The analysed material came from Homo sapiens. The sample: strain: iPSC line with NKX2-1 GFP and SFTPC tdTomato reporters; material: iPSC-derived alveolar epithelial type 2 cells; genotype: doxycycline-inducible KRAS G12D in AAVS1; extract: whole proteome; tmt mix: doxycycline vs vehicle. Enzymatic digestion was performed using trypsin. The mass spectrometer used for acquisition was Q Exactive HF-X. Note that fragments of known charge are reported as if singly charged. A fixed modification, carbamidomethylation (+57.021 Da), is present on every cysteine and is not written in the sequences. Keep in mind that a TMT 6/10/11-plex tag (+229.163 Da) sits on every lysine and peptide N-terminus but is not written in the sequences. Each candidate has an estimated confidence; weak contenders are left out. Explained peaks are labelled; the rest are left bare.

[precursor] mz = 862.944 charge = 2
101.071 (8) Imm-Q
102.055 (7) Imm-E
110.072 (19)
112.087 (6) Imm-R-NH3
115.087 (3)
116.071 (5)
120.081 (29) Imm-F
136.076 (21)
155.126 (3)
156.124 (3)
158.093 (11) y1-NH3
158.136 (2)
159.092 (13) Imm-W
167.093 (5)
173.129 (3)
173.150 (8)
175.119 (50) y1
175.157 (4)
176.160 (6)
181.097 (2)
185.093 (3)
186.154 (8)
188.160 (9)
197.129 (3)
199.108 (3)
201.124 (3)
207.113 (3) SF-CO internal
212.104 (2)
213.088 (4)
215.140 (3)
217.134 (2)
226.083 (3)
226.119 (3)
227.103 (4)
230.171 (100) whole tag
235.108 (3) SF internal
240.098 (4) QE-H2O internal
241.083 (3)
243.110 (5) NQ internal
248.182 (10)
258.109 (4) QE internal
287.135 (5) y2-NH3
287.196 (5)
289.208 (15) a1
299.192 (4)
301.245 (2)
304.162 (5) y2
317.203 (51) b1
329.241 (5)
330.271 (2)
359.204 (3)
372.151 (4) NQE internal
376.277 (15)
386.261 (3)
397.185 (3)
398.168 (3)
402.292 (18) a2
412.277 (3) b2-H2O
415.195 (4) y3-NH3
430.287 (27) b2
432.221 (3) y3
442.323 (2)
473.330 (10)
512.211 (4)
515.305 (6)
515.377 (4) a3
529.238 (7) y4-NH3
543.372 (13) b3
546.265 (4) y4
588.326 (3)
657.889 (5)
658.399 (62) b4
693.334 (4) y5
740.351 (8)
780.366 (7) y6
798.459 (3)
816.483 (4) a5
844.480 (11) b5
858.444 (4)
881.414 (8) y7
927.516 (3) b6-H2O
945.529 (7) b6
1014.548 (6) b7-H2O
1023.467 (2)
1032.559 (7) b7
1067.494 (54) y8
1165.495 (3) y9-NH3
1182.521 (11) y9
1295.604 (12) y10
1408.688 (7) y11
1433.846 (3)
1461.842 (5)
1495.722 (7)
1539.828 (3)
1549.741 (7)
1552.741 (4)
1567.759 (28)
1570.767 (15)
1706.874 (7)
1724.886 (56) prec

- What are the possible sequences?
  SILDWTSFNQER, very strong, 99%

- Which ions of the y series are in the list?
  y1, y2, y3, y4, y5, y6, y7, y8, y9, y10 and y11.

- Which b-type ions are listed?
  b1, b2, b3, b4, b5, b6 and b7.